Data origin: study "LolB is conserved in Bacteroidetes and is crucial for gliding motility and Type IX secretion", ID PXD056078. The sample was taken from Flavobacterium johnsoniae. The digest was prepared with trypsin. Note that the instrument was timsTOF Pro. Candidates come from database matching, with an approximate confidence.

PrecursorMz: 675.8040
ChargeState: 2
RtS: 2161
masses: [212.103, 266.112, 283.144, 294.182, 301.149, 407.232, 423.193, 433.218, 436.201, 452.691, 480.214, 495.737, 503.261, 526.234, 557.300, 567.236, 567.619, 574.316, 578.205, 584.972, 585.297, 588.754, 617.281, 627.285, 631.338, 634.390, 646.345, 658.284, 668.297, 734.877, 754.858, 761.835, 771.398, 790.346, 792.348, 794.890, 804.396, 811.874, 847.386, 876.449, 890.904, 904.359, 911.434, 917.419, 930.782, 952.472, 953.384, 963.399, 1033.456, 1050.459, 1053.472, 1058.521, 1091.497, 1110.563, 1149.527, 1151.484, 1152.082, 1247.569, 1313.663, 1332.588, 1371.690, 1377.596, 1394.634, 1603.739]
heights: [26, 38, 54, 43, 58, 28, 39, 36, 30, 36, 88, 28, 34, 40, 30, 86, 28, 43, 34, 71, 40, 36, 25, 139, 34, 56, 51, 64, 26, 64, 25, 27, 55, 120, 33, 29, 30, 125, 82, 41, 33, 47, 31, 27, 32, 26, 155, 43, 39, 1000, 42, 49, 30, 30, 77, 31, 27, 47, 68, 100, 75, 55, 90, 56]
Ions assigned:
ion	m/z
y4+	480.214
y5+	627.285
y6+	790.346
y8+	1050.459
y9+	1149.527
b3+	301.149
b3-H2O+	283.144
internal-PYYFS	658.284
Match: NSVPYYFSMDK (confidence 0.99)
Mods: none
Molecular formula: C62H87N13O19S
Bonds covered: 5 of 10
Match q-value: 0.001
Taxon: Flavobacterium johnsoniae
Precursor neutral mass: 1349.593 Da